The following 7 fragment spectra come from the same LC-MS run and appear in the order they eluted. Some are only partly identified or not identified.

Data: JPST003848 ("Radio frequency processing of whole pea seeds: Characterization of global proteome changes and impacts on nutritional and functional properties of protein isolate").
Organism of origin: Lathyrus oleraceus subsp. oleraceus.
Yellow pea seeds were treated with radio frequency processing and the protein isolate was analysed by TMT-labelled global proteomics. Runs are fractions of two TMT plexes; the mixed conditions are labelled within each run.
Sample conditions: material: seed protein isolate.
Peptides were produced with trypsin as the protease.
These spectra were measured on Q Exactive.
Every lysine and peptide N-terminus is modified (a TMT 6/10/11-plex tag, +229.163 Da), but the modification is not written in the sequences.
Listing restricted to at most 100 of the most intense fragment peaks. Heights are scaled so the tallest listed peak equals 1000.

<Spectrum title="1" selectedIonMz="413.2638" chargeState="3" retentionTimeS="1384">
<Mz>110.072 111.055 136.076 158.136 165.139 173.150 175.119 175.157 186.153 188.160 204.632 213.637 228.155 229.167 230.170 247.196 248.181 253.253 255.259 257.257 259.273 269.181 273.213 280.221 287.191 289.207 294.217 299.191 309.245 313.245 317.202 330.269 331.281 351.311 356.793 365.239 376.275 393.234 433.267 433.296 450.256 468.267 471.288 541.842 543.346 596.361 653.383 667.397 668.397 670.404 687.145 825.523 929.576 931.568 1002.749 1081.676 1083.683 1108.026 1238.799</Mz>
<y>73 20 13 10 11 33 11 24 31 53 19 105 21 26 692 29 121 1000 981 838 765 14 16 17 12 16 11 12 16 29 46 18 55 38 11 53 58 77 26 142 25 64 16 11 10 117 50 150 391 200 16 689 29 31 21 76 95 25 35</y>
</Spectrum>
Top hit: no reliable match

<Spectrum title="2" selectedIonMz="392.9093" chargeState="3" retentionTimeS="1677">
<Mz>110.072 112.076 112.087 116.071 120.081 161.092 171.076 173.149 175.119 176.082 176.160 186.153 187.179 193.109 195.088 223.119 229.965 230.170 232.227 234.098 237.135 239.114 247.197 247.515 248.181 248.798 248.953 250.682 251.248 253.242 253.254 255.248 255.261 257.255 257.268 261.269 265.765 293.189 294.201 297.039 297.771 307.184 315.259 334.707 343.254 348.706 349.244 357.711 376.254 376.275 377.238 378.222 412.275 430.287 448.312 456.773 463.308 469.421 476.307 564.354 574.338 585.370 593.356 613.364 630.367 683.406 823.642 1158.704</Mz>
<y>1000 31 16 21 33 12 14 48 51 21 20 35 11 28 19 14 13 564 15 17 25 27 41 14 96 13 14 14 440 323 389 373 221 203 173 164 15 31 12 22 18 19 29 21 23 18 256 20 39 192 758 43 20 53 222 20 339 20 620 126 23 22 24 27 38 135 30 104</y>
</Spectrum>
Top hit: no peptide assigned

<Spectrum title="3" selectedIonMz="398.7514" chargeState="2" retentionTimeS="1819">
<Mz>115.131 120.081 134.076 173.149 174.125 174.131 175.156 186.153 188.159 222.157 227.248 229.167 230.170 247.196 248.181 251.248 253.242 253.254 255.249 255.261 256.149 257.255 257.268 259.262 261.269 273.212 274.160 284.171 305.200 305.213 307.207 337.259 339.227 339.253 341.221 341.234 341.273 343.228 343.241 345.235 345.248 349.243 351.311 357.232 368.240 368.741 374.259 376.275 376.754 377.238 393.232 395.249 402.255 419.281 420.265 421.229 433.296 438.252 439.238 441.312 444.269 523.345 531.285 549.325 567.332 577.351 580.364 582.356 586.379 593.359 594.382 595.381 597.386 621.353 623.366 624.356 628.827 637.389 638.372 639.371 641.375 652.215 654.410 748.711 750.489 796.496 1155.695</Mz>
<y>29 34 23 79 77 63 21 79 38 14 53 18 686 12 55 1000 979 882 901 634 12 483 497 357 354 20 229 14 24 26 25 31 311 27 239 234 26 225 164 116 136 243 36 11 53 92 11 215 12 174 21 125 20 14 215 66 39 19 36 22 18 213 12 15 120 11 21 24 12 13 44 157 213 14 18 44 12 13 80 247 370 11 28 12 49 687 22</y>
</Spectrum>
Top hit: unassigned

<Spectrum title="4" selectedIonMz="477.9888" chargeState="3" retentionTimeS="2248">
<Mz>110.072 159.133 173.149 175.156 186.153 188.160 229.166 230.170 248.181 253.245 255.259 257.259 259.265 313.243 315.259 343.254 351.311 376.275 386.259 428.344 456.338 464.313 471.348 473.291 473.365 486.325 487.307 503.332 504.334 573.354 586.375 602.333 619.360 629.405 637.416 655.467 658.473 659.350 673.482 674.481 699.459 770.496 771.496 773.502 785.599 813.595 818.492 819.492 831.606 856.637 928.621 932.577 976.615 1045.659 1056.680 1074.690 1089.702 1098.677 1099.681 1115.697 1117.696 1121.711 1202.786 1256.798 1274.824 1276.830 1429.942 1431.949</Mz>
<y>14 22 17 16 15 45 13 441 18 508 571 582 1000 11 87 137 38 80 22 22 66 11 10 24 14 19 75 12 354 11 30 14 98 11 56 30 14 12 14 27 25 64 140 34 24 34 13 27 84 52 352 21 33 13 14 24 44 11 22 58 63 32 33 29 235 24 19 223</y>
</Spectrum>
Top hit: none found

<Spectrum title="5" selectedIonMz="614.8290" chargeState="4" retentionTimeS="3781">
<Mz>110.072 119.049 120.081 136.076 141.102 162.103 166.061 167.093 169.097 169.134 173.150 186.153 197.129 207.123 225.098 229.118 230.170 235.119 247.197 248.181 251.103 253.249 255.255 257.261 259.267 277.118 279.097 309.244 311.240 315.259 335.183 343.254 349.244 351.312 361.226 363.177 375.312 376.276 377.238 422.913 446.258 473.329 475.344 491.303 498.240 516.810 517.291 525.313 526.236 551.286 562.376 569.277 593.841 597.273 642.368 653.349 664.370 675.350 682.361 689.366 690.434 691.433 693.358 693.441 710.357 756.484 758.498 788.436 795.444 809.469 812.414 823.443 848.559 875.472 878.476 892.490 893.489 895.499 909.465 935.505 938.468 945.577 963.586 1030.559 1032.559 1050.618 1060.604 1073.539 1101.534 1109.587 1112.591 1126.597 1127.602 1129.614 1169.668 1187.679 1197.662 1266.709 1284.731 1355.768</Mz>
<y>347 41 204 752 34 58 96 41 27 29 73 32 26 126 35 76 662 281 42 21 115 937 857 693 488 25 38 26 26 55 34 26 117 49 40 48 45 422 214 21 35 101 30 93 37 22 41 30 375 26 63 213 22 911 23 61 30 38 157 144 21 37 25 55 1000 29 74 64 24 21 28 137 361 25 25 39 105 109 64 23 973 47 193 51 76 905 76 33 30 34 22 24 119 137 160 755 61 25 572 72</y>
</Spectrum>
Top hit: unknown

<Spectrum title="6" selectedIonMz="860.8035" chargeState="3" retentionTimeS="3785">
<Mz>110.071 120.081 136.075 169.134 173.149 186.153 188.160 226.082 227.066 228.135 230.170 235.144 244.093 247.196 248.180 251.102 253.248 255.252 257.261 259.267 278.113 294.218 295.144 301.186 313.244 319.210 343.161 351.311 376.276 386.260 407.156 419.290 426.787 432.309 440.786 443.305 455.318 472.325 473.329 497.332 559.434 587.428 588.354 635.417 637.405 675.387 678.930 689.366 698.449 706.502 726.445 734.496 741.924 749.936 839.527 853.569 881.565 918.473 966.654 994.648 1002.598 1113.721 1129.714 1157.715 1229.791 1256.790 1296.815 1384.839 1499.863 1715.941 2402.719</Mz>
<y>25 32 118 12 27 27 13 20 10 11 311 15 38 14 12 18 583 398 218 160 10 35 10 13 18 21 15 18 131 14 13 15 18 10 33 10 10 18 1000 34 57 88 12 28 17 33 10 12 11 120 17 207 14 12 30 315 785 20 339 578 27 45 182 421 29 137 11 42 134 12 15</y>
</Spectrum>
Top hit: KFFIYVQDYNESDPK, probability 98%
Share of listed intensity explained: 72%
Bond coverage: 13 of 14
Peak labels: 120.08: imm. F | 136.08: imm. Y | 228.14: int VQ | 230.17: intact tag | 244.09: int QD | 278.11: int YN | 294.22: b1^2 | 295.14: int FF | 343.16: int VQD | 376.28: y1 | 407.16: int QDY | 455.32: y2-H2O | 473.33: y2 | 559.43: a1 | 587.43: b1 | 588.35: y3 | 675.39: y4 | 706.50: a2 | 734.50: b2 | 741.92: b8-NH3^2 | 853.57: a3 | 881.57: b3 | 918.47: y6 | 966.65: a4 | 994.65: b4 | 1129.71: a5 | 1157.72: b5 | 1256.79: b6 | 1384.84: b7 | 1499.86: b8

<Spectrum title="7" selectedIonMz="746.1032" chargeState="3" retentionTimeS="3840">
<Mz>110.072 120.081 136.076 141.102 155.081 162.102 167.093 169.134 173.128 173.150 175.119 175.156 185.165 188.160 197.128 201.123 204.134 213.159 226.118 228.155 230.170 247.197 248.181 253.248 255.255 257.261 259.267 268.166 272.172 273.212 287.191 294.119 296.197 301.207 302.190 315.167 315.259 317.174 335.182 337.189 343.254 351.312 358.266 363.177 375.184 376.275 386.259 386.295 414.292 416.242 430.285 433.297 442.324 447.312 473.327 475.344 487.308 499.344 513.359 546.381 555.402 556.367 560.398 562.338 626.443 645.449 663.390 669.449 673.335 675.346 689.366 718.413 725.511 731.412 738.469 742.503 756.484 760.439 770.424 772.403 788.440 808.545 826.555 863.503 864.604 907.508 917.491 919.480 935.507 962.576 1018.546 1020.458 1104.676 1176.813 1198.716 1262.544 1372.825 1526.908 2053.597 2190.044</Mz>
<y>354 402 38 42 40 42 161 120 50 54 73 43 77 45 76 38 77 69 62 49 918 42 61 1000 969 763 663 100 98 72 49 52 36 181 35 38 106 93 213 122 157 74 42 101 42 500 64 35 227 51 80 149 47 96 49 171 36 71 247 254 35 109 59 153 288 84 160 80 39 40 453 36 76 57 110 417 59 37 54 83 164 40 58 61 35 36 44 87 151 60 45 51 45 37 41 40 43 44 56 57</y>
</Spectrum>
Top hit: unidentified